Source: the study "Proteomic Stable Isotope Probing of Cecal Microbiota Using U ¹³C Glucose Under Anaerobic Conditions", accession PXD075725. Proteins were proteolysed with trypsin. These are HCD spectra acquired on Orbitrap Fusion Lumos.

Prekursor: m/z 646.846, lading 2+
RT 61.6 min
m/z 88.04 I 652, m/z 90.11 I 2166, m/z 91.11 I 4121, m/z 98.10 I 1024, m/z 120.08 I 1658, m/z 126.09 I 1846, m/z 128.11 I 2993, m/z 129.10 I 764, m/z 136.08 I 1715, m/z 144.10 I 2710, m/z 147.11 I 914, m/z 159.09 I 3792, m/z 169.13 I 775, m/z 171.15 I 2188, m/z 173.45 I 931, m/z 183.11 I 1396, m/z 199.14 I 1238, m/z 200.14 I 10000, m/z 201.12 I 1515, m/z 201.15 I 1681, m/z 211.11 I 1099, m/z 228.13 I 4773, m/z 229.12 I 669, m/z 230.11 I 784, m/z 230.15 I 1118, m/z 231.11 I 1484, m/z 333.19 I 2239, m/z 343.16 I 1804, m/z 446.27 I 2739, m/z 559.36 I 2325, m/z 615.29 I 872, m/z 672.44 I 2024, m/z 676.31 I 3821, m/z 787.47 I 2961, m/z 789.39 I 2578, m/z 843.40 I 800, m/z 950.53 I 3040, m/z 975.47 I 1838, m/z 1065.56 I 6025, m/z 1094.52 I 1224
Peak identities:
- imm(D), 88.04
- imm(Y), 136.08
- a(2)+, 200.14
- int ID-CO, 201.12
- b(2)-NH3+, 211.11
- b(2)+, 228.13
- int ID, 229.12
- y(3)+, 333.19
- b(3)+, 343.16
- y(4)+, 446.27
- y(5)+, 559.36
- y(6)+, 672.44
- y(7)+, 787.47
- y(8)+, 950.53
- y(9)+, 1065.56
Match: NIDYDLIITGR
Confidence in the match: leaning, 70%
Other possibilities: NLDYDLIITGR (doubtful, 25%)
Leucine and isoleucine cannot be told apart here.